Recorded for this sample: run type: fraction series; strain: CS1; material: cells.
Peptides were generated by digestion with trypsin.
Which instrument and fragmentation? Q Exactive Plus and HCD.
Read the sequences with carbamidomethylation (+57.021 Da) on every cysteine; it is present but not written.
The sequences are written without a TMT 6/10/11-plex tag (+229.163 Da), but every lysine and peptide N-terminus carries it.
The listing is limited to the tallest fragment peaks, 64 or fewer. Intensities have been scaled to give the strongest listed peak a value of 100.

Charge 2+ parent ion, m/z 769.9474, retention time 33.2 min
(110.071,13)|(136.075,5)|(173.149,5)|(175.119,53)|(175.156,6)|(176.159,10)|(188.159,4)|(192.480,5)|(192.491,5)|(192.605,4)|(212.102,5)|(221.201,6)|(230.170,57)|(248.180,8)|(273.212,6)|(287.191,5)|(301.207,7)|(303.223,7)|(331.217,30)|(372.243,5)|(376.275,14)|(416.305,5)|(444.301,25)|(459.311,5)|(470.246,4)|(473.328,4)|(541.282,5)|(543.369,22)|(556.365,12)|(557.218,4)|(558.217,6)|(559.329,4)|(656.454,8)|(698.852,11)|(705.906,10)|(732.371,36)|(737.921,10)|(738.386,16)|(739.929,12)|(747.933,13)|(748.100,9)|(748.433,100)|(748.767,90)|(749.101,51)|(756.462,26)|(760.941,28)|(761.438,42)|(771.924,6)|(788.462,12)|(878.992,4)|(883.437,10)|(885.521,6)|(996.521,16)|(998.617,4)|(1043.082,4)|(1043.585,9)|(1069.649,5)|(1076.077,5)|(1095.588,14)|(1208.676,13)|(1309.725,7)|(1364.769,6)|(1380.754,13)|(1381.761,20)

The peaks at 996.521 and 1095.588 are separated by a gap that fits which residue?
The spacing comes out at 99.067. That corresponds to valine (V), residue mass 99.068.

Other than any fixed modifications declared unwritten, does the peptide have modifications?
No, none to report.

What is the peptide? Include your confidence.
TIVLDNLATGHR 99%

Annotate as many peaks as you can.
immonium H (110.071), y1 (175.119), intact tag (230.170), a1 (303.223), b1 (331.217), a2 (416.305), b2 (444.301), y4 (470.246), y5 (541.282), b3 (543.369), b4 (656.454), precursor-H2O++ (760.941), precursor-NH3++ (761.438), y8 (883.437), b6 (885.521), y9 (996.521), b8 (1069.649), y10 (1095.588), y11 (1208.676), b11 (1364.769)

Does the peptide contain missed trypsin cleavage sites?
None.

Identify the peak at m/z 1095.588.
Ion y10 is the peak at m/z 1095.588: the last 10 residues (VLDNLATGHR), charge 1+.

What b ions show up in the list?
b1, b2, b3, b4, b6, b8 and b11.

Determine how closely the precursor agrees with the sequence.
Against the calculated m/z of 769.9462, the error is +1.5 ppm.